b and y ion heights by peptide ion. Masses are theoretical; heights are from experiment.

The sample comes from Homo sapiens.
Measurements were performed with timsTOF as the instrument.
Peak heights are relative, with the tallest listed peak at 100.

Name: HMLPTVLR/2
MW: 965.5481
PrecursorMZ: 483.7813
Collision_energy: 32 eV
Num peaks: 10
269.107 20 b2
288.203 12 y2
382.191 7 b3
387.271 17 y3
488.319 10 y4
580.291 9 b5
585.372 100 y5
679.360 6 b6
698.456 80 y6
829.496 64 y7

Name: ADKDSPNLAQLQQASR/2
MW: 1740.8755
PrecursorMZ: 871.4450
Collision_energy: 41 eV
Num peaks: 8
430.193 85 b4
517.225 89 b5
589.305 100 y5
702.389 66 y6
830.448 42 y7
901.485 85 y8
1040.501 56 b10
1225.665 47 y11

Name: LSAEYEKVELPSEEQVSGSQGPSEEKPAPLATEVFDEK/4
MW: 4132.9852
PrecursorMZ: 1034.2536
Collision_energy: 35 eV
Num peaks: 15
658.840 100 y12++
693.309 56 b6
738.367 58 b13++
766.362 19 y6
821.404 67 b7
866.917 66 b15++
867.409 41 y7
916.452 46 b16++
943.973 74 y17++
959.968 65 b17++
1031.994 71 b19++
1036.513 67 y19++
1051.531 63 y9
1152.056 66 y22++
1216.577 83 b23++

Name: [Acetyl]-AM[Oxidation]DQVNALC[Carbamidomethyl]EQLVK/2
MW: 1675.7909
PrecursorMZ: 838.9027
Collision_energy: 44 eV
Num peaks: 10
261.090 58 b2
376.117 61 b3
487.324 21 y4
504.176 40 b4
616.366 44 y5
776.397 75 y6
788.324 100 b7
889.481 43 y7
960.518 17 y8
1074.561 43 y9

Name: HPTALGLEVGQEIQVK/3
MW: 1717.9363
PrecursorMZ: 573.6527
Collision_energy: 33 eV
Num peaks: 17
374.240 47 y3
407.204 23 b4
487.324 40 y4
488.267 21 b10++
515.282 39 y9++
520.288 11 b5
577.309 36 b6
616.366 37 y5
616.817 43 b12++
690.393 24 b7
744.425 22 y6
791.446 4 y15++
801.446 100 y7
819.436 29 b8
900.515 28 y8
975.526 12 b10
1232.627 11 b12

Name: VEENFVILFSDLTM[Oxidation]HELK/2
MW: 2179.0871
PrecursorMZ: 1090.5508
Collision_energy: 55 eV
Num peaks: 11
358.161 64 b3
472.204 80 b4
619.272 86 b5
718.341 53 b6
831.425 100 b7
887.466 49 y7
944.509 31 b8
1002.492 27 y8
1089.525 46 y9
1236.593 36 y10
1349.677 53 y11

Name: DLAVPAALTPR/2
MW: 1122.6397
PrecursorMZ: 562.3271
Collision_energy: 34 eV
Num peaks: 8
229.118 12 b2
300.155 36 b3
486.303 37 y4
557.341 10 y5
628.378 49 y6
725.430 100 y7
824.499 25 y8
895.536 39 y9

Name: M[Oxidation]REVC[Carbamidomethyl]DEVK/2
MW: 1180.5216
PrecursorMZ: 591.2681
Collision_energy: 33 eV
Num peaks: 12
246.181 41 y2
375.224 24 y3
490.251 32 y4
532.255 100 b4
650.281 12 y5
692.285 25 b5
749.350 47 y6
807.312 76 b6
878.392 36 y7
936.355 70 b7
1034.494 27 y8
1035.423 64 b8

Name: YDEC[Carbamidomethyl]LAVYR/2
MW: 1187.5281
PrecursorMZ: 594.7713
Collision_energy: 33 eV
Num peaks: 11
279.098 62 b2
338.182 40 y2
408.140 20 b3
437.251 33 y3
508.288 100 y4
568.171 23 b4
621.372 44 y5
681.255 5 b5
781.403 65 y6
910.445 47 y7
1025.472 51 y8

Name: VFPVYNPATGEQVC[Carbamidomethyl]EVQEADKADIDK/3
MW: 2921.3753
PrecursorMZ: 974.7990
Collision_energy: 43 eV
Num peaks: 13
344.197 59 b3
443.265 100 b4
606.329 80 b5
689.383 37 y6
720.372 37 b6
967.444 64 y17++
1017.968 37 y18++
1053.486 77 y19++
1102.013 33 y20++
1132.548 49 y10
1159.034 52 y21++
1240.566 66 y22++
1338.626 58 y24++

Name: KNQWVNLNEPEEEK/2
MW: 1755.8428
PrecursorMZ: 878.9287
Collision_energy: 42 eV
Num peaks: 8
405.198 97 y3
534.241 68 y4
631.293 100 y5
874.379 95 y7
987.463 31 y8
1101.506 66 y9
1126.564 82 b9
1514.712 14 y12